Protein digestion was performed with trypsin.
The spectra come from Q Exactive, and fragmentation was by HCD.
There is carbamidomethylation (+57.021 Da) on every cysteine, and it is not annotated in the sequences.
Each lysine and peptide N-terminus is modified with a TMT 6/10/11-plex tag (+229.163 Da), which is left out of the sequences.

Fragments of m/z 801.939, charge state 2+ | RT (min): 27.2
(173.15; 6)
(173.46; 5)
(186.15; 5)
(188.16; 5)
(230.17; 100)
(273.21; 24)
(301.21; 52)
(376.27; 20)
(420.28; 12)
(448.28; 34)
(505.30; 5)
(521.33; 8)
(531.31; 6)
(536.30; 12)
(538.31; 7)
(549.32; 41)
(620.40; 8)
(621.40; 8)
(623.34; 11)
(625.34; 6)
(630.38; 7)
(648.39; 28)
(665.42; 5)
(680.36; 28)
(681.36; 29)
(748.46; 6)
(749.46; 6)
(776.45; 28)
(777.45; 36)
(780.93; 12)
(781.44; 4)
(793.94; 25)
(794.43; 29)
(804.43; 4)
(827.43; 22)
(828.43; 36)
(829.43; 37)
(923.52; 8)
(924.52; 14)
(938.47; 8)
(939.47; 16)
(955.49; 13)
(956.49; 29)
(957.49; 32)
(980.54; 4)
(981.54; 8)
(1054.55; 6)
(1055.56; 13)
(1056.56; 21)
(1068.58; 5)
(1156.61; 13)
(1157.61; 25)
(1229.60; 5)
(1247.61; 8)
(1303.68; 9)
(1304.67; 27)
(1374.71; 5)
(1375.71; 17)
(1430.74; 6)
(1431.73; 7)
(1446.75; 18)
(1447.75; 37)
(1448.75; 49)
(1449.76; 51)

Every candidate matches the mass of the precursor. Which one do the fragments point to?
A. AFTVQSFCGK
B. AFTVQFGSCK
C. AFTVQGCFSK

Option B: AFTVQFGSCK. b and y ions matched in the spectrum: 9 for A, 14 for B and 9 for C.

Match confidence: very high
Peak labels:
376.27: y1
536.30: y2
623.34: y3
680.36: y4
827.43: y5
955.49: y6
1054.55: y7
301.21: b1
448.28: b2
549.32: b3
648.39: b4
776.45: b5
923.52: b6
980.54: b7
531.31: b3-H2O
630.38: b4-H2O
273.21: a1
420.28: a2
521.33: a3
620.40: a4
748.46: a5
230.17: whole tag